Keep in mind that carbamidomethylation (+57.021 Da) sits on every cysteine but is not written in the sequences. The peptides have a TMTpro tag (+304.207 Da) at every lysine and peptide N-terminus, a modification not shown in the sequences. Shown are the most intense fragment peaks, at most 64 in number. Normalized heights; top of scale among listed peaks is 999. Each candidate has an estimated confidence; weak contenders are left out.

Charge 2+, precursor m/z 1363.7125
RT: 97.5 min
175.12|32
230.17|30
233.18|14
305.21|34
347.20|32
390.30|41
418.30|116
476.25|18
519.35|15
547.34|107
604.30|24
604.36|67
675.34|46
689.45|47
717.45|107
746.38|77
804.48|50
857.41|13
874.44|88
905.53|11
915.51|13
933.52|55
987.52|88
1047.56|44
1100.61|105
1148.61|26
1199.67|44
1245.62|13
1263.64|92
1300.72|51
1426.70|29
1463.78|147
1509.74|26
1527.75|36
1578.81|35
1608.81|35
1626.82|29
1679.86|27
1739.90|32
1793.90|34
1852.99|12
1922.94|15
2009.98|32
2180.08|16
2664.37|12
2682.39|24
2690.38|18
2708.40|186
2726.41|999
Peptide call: LEGLSENTDYTVLLQAAQEATR
How sure: very strong, 99%
Modifications: only the fixed ones
Molecular formula: C111[13C]7H193N29[15N]2O42
Calculated mass: 2725.4095 Da
Precursor error: +0.3 ppm
Source protein: Tenascin-R (Tnr, Q05546)
Organism: Rattus norvegicus
Stretches of unproven order: A20-T21
Assignments:
| m/z | ion |
|---|---|
| 175.12 | y1 |
| 347.20 | y3 |
| 476.25 | y4 |
| 604.30 | y5 |
| 675.34 | y6 |
| 746.38 | y7 |
| 874.44 | y8 |
| 987.52 | y9 |
| 1100.61 | y10 |
| 1199.67 | y11 |
| 1300.72 | y12 |
| 1463.78 | y13 |
| 1578.81 | y14 |
| 1679.86 | y15 |
| 1793.90 | y16 |
| 1922.94 | y17 |
| 2009.98 | y18 |
| 2180.08 | y20 |
| 418.30 | b1 |
| 547.34 | b2 |
| 604.36 | b3 |
| 717.45 | b4 |
| 804.48 | b5 |
| 933.52 | b6 |
| 1047.56 | b7 |
| 1148.61 | b8 |
| 1263.64 | b9 |
| 1426.70 | b10 |
| 1527.75 | b11 |
| 1626.82 | b12 |
| 1739.90 | b13 |
| 1852.99 | b14 |
| 857.41 | y8-NH3 |
| 915.51 | b6-H2O |
| 1245.62 | b9-H2O |
| 1509.74 | b11-H2O |
| 1608.81 | b12-H2O |
| 390.30 | a1 |
| 519.35 | a2 |
| 689.45 | a4 |
| 905.53 | a6 |
| 2726.41 | p |
| 305.21 | tag ion |

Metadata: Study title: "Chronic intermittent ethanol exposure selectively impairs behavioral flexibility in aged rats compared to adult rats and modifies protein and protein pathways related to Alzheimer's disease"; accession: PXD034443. Organism of origin: Rattus norvegicus. Sample conditions: material: hippocampus; time: young adult (8 weeks old at start); tmt mix: ethanol gavage and water gavage rats; fraction: 24. The proteins had been digested by trypsin. Mass spectrometer: Q Exactive HF.